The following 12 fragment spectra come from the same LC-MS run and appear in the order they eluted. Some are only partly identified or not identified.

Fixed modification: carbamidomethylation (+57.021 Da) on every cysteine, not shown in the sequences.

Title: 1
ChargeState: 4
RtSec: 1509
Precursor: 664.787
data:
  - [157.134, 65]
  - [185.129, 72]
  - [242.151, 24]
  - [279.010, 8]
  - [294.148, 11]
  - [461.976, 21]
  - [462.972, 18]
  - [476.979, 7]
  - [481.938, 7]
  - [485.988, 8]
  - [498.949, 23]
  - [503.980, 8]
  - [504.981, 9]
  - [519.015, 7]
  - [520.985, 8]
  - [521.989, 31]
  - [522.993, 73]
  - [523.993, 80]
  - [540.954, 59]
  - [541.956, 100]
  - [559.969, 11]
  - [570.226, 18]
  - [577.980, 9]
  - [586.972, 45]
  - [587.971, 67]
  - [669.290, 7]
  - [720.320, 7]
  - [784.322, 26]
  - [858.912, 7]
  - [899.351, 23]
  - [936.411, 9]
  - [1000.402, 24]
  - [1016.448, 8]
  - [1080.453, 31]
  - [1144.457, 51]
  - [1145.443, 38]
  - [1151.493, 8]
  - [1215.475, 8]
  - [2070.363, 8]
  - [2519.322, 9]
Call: no confident match
Measured neutral mass: 2655.119 Da

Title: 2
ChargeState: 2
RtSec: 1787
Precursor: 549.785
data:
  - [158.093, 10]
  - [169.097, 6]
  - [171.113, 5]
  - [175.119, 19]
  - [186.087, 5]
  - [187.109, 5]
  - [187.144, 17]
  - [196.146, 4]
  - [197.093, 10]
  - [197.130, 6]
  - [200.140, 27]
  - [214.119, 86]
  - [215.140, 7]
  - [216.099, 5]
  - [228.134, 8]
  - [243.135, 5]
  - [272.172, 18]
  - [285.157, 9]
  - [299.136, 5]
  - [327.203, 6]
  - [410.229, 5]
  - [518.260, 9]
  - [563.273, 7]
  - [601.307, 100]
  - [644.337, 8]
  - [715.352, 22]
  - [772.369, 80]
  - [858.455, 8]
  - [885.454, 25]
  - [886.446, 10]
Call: unidentified
Measured neutral mass: 1097.555 Da

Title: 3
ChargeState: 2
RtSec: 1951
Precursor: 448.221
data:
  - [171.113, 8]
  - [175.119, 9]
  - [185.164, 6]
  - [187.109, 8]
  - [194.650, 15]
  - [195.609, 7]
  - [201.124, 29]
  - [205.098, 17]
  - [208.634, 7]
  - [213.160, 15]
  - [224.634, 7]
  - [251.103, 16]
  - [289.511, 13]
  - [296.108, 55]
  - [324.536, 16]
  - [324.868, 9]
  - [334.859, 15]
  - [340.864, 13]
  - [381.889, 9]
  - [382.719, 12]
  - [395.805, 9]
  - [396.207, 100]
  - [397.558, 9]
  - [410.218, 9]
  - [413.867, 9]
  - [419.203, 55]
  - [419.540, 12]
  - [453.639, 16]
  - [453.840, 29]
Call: unknown
Measured neutral mass: 894.427 Da

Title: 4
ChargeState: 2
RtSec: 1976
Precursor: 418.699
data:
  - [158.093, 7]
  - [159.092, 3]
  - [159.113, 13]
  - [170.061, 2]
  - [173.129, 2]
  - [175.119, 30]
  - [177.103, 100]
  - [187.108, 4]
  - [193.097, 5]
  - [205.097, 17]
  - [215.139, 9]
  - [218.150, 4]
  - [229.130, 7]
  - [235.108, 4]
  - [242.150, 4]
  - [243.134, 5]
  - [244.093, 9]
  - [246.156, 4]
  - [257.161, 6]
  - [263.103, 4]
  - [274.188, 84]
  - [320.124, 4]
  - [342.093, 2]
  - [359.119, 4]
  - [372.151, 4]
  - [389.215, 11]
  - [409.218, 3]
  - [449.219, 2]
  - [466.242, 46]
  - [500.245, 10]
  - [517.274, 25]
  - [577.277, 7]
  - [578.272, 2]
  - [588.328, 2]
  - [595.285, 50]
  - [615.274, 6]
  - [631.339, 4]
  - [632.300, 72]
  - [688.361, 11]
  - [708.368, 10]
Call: none found
Measured neutral mass: 835.383 Da

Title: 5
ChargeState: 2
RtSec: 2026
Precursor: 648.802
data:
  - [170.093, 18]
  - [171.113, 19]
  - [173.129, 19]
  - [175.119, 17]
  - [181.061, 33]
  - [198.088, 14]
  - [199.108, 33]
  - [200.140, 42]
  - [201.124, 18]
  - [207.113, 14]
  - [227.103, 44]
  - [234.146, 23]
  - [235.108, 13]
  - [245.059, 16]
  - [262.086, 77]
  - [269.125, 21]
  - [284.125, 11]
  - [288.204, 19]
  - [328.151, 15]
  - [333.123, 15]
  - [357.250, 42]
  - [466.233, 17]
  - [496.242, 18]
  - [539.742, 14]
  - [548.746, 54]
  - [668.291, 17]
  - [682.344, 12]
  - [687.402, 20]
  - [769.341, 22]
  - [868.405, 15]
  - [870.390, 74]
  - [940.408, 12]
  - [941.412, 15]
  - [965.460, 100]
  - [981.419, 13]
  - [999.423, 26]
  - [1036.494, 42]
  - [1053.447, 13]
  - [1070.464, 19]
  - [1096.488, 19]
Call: no peptide assigned
Measured neutral mass: 1295.589 Da

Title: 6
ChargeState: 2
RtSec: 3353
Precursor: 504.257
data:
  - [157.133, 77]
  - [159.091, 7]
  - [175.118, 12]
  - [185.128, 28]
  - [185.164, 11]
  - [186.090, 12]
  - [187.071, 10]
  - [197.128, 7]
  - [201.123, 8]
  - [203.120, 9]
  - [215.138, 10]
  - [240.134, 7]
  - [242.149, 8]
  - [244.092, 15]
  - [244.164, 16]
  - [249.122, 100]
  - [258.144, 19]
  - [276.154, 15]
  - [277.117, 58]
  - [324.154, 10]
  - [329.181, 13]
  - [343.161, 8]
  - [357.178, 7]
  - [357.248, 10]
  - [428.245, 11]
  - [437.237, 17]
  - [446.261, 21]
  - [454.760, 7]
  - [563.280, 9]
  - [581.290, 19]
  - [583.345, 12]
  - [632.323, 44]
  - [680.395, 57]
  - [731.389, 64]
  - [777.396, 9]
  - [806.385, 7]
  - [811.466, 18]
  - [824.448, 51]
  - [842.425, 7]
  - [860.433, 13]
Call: FEVGEGIEK - 95%
Chemical formula: C45H70N10O16; Backbone bonds with an ion: 5 of 8; Measured neutral mass: 1006.499 Da
Annotation: int GE (187.071), int GEG (244.092), a2 (249.122), y2-H2O (258.144), y2 (276.154), b2 (277.117), int VGEG (343.161), int GEGI (357.178), y4-H2O (428.245), y4 (446.261), y6 (632.323), y7 (731.389), y8-H2O (842.425), y8 (860.433)

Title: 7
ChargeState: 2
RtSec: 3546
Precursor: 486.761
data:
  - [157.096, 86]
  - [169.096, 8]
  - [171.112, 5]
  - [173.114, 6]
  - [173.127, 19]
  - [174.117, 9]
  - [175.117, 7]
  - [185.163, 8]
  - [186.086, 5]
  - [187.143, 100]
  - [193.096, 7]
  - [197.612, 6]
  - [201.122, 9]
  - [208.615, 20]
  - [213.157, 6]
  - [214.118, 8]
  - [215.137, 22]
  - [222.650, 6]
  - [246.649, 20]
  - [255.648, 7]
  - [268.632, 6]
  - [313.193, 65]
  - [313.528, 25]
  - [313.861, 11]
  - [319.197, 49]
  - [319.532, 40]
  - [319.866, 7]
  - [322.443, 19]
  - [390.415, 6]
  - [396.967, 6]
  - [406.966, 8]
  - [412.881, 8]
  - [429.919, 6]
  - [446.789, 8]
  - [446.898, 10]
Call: no peptide assigned
Measured neutral mass: 971.507 Da

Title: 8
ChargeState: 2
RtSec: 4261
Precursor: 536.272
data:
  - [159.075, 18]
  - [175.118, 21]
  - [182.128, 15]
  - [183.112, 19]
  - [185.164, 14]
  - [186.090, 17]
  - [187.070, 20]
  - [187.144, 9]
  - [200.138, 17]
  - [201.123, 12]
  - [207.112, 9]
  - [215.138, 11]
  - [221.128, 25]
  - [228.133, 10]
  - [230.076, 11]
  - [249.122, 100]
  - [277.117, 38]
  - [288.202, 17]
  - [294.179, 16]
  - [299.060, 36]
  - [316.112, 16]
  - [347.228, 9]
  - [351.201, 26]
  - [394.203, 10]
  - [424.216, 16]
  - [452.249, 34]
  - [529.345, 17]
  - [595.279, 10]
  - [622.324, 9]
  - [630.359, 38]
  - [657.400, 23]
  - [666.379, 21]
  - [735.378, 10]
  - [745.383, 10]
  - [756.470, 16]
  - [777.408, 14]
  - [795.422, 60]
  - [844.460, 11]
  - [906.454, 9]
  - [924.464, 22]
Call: FEETLTGFK - 95%
Chemical formula: C50H74N10O16; Backbone bonds with an ion: 6 of 8; Measured neutral mass: 1070.529 Da
Annotation: int TG (159.075), int TL-CO (187.144), int TL (215.138), a2 (249.122), b2 (277.117), y2 (294.179), y3 (351.201), y4 (452.249), y6 (666.379), y7-H2O (777.408), y7 (795.422), y8-H2O (906.454), y8 (924.464)
Probably mixed in: DAEVQAILGR [z=2] - y1 (175.118), b2 (187.070), b3 (316.112), y5 (529.345), y6 (657.400), y7 (756.470)

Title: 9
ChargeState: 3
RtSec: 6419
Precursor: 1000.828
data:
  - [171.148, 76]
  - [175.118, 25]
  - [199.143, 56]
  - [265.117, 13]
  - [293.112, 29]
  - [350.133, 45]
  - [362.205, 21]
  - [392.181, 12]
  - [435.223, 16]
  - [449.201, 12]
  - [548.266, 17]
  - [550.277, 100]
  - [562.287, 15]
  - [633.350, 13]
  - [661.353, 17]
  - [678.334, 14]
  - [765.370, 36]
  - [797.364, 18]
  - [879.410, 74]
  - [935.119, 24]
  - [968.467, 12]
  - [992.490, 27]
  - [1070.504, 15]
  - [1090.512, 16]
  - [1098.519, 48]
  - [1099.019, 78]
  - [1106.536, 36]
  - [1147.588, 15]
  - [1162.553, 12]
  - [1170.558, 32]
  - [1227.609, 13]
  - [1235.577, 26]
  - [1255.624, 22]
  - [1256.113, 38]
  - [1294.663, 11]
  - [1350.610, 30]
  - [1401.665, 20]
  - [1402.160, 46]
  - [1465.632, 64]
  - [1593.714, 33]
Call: VVYEGLKGGLDFLKDDENINSQPFM(ox)R - 85% or something unlisted - 15%
Chemical formula: C133H206N34O43S; Backbone bonds with an ion: 6 of 25; Measured neutral mass: 2999.462 Da
Annotation: a2 (171.148), y1 (175.118), b2 (199.143), int YEG (350.133), b3 (362.205), int VYE (392.181), int VYEG (449.201), b5 (548.266), b6 (661.353), y20(2+) (1170.558), y22(2+) (1255.624), y24(2+) (1401.665), y24(2+) 13C (1402.160)

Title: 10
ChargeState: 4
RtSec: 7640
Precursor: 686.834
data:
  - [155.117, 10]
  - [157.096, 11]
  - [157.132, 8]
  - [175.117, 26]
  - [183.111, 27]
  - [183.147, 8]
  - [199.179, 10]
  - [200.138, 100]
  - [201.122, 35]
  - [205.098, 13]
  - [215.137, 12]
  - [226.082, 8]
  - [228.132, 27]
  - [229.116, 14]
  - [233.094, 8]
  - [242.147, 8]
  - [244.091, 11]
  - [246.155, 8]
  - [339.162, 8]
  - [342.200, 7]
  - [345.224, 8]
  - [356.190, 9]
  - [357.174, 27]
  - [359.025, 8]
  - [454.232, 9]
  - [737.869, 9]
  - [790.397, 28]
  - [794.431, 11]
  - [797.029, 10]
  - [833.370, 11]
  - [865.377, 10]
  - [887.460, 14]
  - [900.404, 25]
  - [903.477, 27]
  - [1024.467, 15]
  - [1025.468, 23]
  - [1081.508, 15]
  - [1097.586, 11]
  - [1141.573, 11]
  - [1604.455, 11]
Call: unidentified
Measured neutral mass: 2743.307 Da

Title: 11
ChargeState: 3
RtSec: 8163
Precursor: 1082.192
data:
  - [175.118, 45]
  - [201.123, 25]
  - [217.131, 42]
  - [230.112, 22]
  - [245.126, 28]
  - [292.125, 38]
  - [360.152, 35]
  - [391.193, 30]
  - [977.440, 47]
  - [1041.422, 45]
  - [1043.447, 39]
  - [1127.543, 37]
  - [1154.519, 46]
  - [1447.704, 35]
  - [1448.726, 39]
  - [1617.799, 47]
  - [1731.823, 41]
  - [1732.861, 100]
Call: none found
Measured neutral mass: 3243.554 Da

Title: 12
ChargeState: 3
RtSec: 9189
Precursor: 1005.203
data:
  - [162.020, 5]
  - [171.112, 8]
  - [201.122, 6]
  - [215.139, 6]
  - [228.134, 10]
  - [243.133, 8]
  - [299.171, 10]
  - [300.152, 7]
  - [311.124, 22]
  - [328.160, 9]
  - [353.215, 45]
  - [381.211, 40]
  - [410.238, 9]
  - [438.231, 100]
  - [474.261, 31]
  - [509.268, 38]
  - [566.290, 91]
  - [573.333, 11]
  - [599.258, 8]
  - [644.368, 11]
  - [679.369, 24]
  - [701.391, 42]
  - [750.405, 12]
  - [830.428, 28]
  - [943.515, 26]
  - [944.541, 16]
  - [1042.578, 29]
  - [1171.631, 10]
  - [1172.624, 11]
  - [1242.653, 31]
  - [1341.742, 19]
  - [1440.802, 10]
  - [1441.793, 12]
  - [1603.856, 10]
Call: no confident match
Measured neutral mass: 3012.587 Da

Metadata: Protein digestion was performed with trypsin. Mass spectrometer: Q Exactive.